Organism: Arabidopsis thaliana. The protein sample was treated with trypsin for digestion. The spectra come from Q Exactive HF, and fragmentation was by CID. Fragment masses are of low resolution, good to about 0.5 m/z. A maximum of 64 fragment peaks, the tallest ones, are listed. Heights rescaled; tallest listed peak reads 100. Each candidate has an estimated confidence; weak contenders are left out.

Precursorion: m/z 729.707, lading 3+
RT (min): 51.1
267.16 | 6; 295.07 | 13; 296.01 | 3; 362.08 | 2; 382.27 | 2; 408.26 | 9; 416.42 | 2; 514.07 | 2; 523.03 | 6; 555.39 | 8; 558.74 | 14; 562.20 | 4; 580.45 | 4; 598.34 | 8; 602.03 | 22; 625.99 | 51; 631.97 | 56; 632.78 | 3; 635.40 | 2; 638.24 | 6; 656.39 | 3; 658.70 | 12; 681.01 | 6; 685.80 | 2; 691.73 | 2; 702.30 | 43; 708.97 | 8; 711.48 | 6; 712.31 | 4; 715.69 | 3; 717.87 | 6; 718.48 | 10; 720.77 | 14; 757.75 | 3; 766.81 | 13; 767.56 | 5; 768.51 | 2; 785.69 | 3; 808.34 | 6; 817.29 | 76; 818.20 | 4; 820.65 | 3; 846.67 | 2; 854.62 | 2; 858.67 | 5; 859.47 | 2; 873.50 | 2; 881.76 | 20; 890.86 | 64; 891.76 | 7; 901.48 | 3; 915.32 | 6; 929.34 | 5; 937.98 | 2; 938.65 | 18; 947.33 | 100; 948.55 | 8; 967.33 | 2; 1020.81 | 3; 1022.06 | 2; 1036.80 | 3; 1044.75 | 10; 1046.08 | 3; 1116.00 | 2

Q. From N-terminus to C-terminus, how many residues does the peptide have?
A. Length: 19 residues.

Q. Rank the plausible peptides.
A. FFLM[Oxidation]TESISAPTTEAEKLR
Certainty: firm

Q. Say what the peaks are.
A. 416.42 y3+ | 846.67 y7+ | 1044.75 y9+ | 523.03 y9++ | 558.74 y10++ | 602.03 y11++ | 658.70 y12++ | 702.30 y13++ | 766.81 y14++ | 817.29 y15++ | 890.86 y16++ | 631.97 y17+++ | 295.07 b2+ | 408.26 b3+ | 555.39 b4+ | 656.39 b5+ | 881.76 y16-H2O++ | 267.16 a2+ | 947.33 y17++ or y8+

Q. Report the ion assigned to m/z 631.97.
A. Peak m/z 631.97 -> y17+++: the last 17 residues (LMTESISAPTTEAEKLR), charge 3+.

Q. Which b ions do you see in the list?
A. b2, b3, b4 and b5.